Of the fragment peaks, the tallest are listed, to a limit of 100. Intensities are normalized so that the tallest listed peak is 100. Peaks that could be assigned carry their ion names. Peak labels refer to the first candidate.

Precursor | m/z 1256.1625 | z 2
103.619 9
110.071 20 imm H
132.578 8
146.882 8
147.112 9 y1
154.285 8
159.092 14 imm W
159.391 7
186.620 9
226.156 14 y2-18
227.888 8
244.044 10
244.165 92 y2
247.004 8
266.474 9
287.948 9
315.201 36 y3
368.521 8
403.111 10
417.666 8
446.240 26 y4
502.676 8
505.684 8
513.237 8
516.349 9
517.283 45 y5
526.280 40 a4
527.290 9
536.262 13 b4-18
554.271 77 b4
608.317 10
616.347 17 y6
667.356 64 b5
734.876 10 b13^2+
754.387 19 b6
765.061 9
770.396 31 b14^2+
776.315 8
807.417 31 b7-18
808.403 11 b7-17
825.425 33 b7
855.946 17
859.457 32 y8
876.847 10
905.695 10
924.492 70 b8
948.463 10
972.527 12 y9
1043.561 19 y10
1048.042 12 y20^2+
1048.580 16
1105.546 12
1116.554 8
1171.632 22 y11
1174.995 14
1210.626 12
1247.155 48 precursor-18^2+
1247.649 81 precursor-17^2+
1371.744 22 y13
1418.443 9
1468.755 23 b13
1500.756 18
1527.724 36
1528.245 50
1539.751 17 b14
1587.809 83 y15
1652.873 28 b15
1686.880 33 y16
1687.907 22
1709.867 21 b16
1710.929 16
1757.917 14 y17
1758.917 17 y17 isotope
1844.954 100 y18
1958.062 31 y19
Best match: (+42.01)-LFNHLSAVSESIQALGWVAMAPK (0.99)
Modified residues: acetylation on the N-terminus
Elemental formula: C115H179N29O32S
Monoisotopic mass: 2510.2992 Da
Precursor mass error: +4.5 ppm
Backbone bonds with an ion: 18 of 22
Neutral mass: 2510.310 Da

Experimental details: The sample originates from Homo sapiens. The protease here was trypsin. Fragmentation used: HCD.